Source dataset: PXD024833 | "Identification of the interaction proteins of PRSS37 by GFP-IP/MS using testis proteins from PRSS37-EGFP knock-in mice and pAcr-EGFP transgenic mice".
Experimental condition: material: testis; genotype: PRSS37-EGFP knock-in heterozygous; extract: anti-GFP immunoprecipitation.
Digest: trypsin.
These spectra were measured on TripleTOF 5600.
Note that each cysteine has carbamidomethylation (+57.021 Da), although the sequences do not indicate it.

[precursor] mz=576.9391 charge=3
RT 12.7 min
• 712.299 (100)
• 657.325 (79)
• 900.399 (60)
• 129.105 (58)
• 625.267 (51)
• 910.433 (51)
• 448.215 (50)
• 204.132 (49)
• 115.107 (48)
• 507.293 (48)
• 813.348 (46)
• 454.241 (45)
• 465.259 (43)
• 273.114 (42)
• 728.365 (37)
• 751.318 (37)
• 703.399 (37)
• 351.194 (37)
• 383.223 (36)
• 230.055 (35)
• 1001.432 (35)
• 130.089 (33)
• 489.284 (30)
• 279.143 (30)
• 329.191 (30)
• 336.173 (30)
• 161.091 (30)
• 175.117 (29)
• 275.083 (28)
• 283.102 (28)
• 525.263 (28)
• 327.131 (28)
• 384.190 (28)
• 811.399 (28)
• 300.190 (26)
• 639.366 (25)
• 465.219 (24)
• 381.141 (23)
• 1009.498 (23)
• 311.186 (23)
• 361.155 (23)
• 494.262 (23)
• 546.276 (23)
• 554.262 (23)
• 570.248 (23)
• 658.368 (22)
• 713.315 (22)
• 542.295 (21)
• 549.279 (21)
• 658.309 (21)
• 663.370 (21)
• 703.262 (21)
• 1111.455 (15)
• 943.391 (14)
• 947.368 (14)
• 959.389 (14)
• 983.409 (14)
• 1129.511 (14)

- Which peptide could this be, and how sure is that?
  KANSAQGATSTSCNFGK (confidence 0.99)

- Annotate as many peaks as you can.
  204.132 y2 | 273.114 internal ANS | 351.194 y3 | 384.190 b4-NH3 | 448.215 y4-NH3 | 454.241 b5-H2O | 625.267 y5 | 657.325 b7 | 712.299 y6 | 728.365 b8 | 811.399 b9-H2O | 813.348 y7 | 900.399 y8 | 983.409 y9-H2O | 1001.432 y9 | 1111.455 y11-H2O | 1129.511 y11

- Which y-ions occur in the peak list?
  y2, y3, y5, y6, y7, y8, y9 and y11.